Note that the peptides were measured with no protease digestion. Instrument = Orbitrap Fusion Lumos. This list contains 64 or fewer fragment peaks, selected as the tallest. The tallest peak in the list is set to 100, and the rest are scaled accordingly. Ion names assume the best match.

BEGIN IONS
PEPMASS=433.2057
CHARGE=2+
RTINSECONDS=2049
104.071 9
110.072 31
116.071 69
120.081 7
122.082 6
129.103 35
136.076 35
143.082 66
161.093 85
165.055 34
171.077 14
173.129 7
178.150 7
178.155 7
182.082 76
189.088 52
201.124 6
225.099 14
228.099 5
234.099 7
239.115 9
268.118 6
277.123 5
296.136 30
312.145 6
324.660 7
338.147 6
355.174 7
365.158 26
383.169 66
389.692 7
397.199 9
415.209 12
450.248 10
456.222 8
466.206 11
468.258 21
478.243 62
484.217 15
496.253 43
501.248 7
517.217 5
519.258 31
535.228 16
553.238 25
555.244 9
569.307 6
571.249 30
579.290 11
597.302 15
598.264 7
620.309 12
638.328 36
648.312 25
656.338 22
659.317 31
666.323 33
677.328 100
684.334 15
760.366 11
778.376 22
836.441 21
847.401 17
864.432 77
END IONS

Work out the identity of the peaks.
182.082: y1+ +Y
519.258: y4+ +HSL
620.309: y5+ +T
677.328: y6+ +G
778.376: y7+ +T
389.692: y7++
189.088: b2+ +ST
484.217: b5+ +GTH
571.249: b6+ +S
684.334: b7+ +L
501.248: y4-H2O+
659.317: y6-H2O+
760.366: y7-H2O+
171.077: b2-H2O+
228.099: b3-H2O+
466.206: b5-H2O+
553.238: b6-H2O+
277.123: b6-H2O++
666.323: b7-H2O+
161.093: a2+
456.222: a5+
656.338: a7+
173.129: internal SL-CO
201.124: internal SL
225.099: internal HS
239.115: internal TH
296.136: internal GTH
383.169: internal GTHS
110.072: Imm-H
136.076: Imm-Y

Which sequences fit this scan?
* STGTHSLY, 99%

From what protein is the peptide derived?
Signal-induced proliferation-associated 1-like protein 1 (SIPA1L1, O43166), residues 667 to 674 (shared; other genes: 3).

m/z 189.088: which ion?
m/z 189.088, ion b2+, the first 2 residues (ST), charge 1+.

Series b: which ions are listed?
b2, b5, b6 and b7.